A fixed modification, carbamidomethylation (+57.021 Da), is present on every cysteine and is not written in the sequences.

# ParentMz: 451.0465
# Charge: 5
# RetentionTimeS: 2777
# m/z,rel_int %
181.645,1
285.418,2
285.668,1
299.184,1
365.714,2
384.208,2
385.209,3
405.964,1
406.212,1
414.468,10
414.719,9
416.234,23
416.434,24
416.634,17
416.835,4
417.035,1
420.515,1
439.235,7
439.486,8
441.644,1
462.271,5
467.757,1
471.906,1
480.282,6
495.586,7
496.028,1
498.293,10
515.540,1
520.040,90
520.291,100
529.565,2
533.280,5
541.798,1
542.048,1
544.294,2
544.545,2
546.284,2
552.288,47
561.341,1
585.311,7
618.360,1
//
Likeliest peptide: SSPLLVGIACDRHSLVVHYK [90%]
Modified residues: only the fixed ones
Molecular formula: C100H163N29O28S
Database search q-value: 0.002
Observed mass: 2250.196 Da
Peaks accounted for:
  552.288 y(14)^3
  416.434 y(18)^5 isotope
  416.234 y(18)^5
  416.634 y(18)^5 2nd isotope
  498.293 b(5)
  495.586 y(12)^3
  585.311 y(15)^3
  480.282 b(5)-18
  533.280 y(13)^3
  416.835 y(18)^5 3rd isotope
  385.209 b(4)
  471.906 y(11)^3

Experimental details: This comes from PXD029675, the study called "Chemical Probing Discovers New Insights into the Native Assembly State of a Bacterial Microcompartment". The sample is from Salmonella enterica subsp. enterica serovar Typhimurium str. LT2. Conditions of this sample: strain: LT2; treatment: DSSO cross-linker. The protease used was trypsin. Peptides were fragmented with CID and the spectra were recorded on Orbitrap Fusion Lumos.